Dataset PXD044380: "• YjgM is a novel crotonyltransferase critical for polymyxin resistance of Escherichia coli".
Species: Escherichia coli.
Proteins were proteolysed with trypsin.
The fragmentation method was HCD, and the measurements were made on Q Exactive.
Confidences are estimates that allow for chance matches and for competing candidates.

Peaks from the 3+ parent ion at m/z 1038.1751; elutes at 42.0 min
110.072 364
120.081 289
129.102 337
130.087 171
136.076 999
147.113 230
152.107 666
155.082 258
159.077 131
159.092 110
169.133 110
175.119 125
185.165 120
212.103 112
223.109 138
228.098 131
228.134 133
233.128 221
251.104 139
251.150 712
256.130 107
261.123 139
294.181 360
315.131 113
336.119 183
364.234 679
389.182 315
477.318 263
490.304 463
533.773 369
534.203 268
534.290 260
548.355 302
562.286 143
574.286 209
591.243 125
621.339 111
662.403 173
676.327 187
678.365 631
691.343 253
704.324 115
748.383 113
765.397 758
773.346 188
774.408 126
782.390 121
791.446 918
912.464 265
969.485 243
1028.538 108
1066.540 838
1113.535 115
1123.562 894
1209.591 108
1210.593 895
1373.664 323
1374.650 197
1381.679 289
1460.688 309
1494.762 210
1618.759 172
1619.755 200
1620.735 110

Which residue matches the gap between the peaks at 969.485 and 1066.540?
The spacing comes out at 97.055. That corresponds to proline (P), residue mass 97.053.

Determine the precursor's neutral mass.
Result 3111.503 Da; calc: (m/z − 1.00728) × 3.

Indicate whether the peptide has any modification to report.
Affirmative: crotonylation on K27.

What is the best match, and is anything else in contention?
LHLIANEPGTYDGISASYSGPGFSGMK[Crotonyl]FK
Chance of being right: 99%

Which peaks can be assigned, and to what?
136.08 imm(Y) | 791.45 b7+ | 1210.59 y11+ | 1123.56 y10+ | 1066.54 y9+ | 765.40 y6+ | 251.15 b2+ | 364.23 b3+ | 678.37 y5+ | 490.30 y3+ | 533.77 y9++ | 110.07 imm(H) | 294.18 y2+ | 129.10 y1-H2O+ | 1373.66 y12+ | 389.18 PGFS internal | 1460.69 y13+ | 548.36 b5+ | 120.08 imm(F) | 1381.68 b13+ | 912.46 y7+ | 477.32 b4+ | 155.08 PG internal | 691.34 b13++ | 969.49 y8+ | 147.11 y1+ | 1494.76 b14+ | 1619.76 y15+ 13C | 336.12 YDG internal | 662.40 b6+ | 1618.76 y15+ | 130.09 y1-NH3+ | 562.29 y10++ | 251.10 SY internal | 223.11 SY-CO internal | 159.08 GT internal | 774.41 b7-NH3+ | 591.24 PGTYDG internal | 782.39 b15-H2O++ | 315.13 ANE internal | 212.10 GPG internal | 621.34 y4+ | 256.13 PGT internal

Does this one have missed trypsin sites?
No site was missed.